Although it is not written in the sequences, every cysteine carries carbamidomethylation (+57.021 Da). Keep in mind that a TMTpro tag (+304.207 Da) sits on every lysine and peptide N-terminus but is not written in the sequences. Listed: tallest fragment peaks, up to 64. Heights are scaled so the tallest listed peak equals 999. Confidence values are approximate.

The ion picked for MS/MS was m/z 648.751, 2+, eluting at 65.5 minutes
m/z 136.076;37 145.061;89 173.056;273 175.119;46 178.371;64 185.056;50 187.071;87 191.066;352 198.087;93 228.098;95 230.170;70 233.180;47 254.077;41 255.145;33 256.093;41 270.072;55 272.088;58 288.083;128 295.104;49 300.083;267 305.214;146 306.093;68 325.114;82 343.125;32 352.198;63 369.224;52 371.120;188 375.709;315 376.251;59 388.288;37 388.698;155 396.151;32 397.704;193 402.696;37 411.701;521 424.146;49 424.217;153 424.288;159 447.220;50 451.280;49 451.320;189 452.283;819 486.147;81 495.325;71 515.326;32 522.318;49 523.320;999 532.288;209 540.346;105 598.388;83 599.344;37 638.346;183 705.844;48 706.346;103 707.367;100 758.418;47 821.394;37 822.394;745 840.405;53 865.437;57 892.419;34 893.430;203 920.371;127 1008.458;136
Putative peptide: FADS[+79.9663]DADGD - high, 99%
PTMs: phosphorylation on S4; Elemental formula: C44[13C]7H75N10[15N]2O25P; Calculated mass: 1295.4879 Da; Share of listed intensity explained: 51%; Backbone bonds with an ion: 6 of 8; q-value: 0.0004; Protein match: Semaphorin-4D (Sema4d, O09126); Measured neutral mass: 1295.487 Da; Order not shown by the fragments: S4-D5, G8-D9
Peak assignments: 191.066 [y2]; 306.093 [y3]; 452.283 [b1]; 523.320 [b2]; 638.346 [b3]; 920.371 [b5]; 173.056 [y2-H2O]; 288.083 [y3-H2O]; 707.367 [b4-H3PO4]; 822.394 [b5-H3PO4]; 893.430 [b6-H3PO4]; 1008.458 [b7-H3PO4]; 424.288 [a1]; 495.325 [a2]; 187.071 [internal-AD]; 305.214 [whole tag]

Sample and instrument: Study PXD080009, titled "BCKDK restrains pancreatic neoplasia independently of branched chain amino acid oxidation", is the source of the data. Biological source: Mus musculus. Sample details: material: pancreas tissue; extract: phosphopeptide enrichment (Fe-NTA). Digest: trypsin. MS/MS on Orbitrap Fusion Lumos, fragmentation by HCD.